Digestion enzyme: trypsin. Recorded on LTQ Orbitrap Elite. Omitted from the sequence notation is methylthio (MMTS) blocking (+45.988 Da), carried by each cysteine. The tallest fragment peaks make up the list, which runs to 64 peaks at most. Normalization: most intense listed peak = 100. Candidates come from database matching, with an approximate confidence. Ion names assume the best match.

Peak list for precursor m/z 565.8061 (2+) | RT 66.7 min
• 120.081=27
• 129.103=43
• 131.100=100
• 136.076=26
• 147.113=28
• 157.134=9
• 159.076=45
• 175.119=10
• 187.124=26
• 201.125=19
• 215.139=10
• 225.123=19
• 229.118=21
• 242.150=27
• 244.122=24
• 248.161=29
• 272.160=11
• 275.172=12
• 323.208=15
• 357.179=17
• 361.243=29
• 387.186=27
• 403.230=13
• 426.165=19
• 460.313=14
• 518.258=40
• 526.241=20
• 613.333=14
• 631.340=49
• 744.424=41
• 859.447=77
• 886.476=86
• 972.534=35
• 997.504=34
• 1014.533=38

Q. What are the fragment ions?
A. 129.103: y1-H2O, 147.113: y1, 159.076: b2, 272.160: b3, 275.172: y2, 357.179: LDQ internal, 387.186: b4, 403.230: y3, 518.258: y4, 613.333: y5-H2O, 631.340: y5, 744.424: y6, 859.447: y7, 972.534: y8

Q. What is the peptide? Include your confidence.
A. SALDLLDQQK (confidence 0.99)

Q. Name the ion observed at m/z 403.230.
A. The identity of the m/z 403.230 peak is y3: the last 3 residues (QQK), charge 1+.

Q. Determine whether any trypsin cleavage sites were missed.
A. No, none.

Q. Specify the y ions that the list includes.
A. y1, y2, y3, y4, y5, y6, y7 and y8.